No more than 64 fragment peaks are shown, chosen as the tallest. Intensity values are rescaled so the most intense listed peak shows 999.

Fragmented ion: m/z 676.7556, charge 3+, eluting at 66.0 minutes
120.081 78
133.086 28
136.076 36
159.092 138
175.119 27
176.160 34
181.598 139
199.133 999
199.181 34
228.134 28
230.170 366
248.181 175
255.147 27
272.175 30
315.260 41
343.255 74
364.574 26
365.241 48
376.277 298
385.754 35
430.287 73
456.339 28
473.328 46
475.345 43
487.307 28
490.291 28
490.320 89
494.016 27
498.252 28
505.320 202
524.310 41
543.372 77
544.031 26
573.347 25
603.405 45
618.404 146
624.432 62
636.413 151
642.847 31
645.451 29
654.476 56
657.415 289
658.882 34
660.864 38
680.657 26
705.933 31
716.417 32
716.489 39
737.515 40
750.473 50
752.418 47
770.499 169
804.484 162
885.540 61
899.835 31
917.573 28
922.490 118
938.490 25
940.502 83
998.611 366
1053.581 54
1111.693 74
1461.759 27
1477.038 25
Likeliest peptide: [TMT6plex]-LSLNLLDLIWLEK[TMT6plex]
Probability: 0.99
Modifications: a TMT 6/10/11-plex tag on the N-terminus and a TMT 6/10/11-plex tag on K13
Theoretical neutral mass: 2027.2436 Da
Error: +0.7 ppm
Explained intensity: 44%
Bonds covered: 12 of 12
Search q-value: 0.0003
Precursor neutral mass: 2027.245 Da
Residues whose order the peaks leave open: none
Assigned peaks: 159.092: imm. W, 230.170: tag ion, 315.260: a1, 343.255: b1, 376.277: y1, 430.287: b2, 487.307: y2-H2O, 505.320: y2, 543.372: b3, 573.347: y7++, 618.404: y3, 657.415: b4, 770.499: b5, 804.484: y4, 917.573: y5, 998.611: b7, 1111.693: b8

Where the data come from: The specimen is from Rattus norvegicus. Experimental condition: material: whole brain. The sample was digested using trypsin. Instrument: Orbitrap Fusion, HCD.